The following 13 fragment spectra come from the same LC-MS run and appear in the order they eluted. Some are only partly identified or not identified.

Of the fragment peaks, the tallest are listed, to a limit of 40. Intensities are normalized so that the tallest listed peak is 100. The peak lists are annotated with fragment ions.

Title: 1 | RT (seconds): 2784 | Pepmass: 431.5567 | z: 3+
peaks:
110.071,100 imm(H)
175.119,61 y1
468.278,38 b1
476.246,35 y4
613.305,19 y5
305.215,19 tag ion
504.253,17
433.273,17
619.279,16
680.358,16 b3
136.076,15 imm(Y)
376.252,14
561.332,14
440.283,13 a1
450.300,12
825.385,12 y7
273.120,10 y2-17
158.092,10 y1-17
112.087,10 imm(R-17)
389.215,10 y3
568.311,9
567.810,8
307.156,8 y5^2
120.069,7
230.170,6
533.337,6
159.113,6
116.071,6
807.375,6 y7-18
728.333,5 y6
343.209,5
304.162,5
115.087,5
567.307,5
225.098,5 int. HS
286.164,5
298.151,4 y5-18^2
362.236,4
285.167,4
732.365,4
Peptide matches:
1) [+304.2071]-YPDHSVDR (99%)
Further peaks fit a co-eluting peptide: [+304.2071]-AGQLDSNQR [z=3] - b2 433.27, y4 504.25, b3 561.33, y5 619.28, y6 732.37

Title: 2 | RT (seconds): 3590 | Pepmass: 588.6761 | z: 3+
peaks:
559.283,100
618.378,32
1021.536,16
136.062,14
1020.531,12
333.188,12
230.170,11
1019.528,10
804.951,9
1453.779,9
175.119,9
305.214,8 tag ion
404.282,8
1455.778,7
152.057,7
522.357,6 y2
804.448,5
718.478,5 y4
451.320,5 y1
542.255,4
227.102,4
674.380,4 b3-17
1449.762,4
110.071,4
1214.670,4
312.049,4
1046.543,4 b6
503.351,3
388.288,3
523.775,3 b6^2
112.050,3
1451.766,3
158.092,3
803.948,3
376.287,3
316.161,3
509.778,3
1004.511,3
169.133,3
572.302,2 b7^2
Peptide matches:
1) [+304.2071]-ERTPEEPVAK[+304.2071] (90%)

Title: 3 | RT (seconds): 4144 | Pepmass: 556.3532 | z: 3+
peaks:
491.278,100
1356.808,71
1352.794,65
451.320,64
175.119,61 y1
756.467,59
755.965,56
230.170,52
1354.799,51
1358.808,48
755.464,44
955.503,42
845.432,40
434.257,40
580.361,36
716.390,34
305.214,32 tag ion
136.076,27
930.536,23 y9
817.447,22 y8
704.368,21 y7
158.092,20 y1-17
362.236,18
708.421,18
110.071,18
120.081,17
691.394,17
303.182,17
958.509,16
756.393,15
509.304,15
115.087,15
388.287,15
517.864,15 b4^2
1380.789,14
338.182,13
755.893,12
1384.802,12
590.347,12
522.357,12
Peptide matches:
1) [+304.2071]-K[+304.2071]LIAAQTGTR (90%)
Further peaks fit a co-eluting peptide: [+304.2071]-EGPQELQEK[+304.2071] [z=3] - y1 451.32, b2 491.28, y2 580.36, y3 708.42, b4 716.39, b5 845.43, b6 958.51

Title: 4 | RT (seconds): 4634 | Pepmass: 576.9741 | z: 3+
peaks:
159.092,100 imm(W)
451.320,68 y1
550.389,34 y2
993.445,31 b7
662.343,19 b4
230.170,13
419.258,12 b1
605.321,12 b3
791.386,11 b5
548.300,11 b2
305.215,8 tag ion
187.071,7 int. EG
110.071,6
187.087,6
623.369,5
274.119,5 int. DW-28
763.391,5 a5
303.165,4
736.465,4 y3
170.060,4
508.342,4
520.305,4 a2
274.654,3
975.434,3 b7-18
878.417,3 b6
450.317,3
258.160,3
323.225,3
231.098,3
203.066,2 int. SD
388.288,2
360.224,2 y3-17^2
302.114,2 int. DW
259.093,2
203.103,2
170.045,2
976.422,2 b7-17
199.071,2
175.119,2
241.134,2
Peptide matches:
1) [+304.2071]-NEGGESDWVK[+304.2071] (99%)

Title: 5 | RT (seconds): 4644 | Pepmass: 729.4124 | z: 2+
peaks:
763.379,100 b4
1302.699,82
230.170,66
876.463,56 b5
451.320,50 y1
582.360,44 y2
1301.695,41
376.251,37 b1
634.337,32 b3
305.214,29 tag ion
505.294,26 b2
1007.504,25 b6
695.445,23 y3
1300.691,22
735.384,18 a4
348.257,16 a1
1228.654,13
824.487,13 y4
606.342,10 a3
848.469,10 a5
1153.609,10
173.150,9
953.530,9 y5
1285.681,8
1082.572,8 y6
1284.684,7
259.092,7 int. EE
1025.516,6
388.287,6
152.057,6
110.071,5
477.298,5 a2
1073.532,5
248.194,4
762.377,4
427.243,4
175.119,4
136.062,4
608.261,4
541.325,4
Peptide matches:
1) [+304.2071]-AEEEIMK[+304.2071] (99%)

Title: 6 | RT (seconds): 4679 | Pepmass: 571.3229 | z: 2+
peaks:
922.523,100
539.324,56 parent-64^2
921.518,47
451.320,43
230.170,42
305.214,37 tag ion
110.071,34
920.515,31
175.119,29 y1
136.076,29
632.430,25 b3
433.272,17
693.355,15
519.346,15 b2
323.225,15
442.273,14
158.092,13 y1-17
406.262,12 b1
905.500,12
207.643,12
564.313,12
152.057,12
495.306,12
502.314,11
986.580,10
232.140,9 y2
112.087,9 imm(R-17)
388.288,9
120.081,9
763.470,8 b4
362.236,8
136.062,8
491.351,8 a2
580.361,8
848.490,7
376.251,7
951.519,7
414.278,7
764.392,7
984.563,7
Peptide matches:
1) [+304.2071]-TILMM[+15.9949]GR (90%)
2) [+304.2071]-TILM[+15.9949]MGR (5%)
The fragments leave the site open.

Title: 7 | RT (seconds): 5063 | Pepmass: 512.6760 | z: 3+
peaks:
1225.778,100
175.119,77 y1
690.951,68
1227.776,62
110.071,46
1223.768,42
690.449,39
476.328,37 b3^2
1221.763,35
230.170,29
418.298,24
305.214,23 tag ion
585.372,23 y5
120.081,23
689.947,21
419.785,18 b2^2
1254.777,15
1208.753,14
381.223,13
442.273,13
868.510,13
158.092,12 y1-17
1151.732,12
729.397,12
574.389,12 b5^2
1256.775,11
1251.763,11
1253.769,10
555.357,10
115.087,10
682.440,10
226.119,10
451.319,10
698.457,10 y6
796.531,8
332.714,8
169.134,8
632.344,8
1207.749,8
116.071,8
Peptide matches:
1) [+304.2071]-TK[+304.2071]LPVTLR (98%)

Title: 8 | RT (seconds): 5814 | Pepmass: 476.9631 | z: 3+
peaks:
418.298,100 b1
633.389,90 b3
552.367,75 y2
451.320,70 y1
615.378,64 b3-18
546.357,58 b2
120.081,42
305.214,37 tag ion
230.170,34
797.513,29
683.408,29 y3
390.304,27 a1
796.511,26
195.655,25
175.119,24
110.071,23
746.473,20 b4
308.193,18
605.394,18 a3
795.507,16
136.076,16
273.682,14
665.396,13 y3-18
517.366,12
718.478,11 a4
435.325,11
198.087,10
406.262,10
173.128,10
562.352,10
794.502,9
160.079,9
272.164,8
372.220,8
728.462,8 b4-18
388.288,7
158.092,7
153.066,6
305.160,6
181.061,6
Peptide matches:
1) [+304.2071]-IQSLMTK[+304.2071] (99%)

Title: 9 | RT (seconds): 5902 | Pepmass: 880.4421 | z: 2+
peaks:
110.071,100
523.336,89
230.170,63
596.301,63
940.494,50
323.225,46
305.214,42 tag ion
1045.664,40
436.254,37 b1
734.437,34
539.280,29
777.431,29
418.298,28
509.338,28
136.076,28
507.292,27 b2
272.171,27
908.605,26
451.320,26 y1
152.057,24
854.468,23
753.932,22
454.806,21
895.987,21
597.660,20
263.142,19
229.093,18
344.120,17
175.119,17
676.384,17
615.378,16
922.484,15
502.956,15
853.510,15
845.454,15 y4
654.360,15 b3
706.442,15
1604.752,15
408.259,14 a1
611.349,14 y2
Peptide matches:
1) [+304.2071]-MAFTC[+57.0215]SFC[+57.0215]K[+304.2071] (90%)

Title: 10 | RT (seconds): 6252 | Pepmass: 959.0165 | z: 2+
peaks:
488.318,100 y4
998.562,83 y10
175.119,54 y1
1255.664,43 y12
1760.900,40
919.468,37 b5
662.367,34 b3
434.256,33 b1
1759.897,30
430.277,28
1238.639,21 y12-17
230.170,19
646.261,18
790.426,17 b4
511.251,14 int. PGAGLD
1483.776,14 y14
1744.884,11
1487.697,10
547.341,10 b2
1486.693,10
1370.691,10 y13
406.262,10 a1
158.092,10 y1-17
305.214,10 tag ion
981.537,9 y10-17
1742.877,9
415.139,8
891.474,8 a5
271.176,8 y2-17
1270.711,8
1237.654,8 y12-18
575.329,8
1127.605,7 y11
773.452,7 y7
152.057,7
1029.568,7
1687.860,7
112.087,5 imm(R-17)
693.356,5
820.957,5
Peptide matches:
1) [+304.2071]-ELDQEPGAGLDSLIR (99%)

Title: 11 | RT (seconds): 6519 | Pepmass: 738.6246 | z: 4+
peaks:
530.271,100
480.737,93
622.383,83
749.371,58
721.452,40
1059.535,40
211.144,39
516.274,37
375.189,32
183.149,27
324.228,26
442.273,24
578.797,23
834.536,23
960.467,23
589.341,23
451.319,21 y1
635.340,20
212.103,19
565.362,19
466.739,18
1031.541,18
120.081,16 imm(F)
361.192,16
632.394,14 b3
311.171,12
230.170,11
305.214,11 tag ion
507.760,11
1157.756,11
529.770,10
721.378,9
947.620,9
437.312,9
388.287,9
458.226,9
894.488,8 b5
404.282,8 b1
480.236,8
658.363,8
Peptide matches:
1) [+304.2071]-VIDFDENTALDDAEEESFRK[+304.2071] (60%)

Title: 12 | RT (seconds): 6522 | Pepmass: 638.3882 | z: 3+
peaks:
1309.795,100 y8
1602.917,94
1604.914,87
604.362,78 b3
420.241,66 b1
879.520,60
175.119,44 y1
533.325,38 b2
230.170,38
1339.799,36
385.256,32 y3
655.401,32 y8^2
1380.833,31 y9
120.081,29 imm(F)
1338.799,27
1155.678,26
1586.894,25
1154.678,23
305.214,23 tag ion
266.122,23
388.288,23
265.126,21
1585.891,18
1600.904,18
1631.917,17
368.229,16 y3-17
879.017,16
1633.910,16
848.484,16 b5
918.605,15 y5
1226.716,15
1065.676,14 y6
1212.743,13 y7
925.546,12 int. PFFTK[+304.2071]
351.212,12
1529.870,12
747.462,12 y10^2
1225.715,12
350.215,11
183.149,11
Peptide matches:
1) [+304.2071]-DIAPFFTK[+304.2071]PLR (99%)

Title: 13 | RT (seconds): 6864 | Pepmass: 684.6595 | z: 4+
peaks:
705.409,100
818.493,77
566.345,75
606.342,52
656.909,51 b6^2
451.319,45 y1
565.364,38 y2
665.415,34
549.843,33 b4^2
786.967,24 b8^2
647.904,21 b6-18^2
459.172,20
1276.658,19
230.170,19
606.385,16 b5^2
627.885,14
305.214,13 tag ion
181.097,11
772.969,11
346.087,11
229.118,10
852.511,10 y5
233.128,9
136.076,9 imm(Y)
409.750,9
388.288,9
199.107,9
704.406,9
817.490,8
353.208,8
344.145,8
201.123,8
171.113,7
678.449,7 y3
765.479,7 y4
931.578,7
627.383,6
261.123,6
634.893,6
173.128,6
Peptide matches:
1) [+304.2071]-FK[+304.2071]VDLTPYPTISSINK[+304.2071] (99%)
Further peaks fit a co-eluting peptide: [+304.2071]-SVDVILDDDLVDK[+304.2071] [z=3] - y2 566.35, b3 606.34, y3 665.42, b4 705.41, b5 818.49, b6 931.58, b9 1276.66

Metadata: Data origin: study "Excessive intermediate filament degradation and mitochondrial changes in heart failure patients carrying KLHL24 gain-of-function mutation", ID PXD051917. Sampled organism(s): Homo sapiens. The proteins were cleaved with trypsin. The peptide ions were fragmented by HCD; the mass spectrometer was Orbitrap Exploris 480.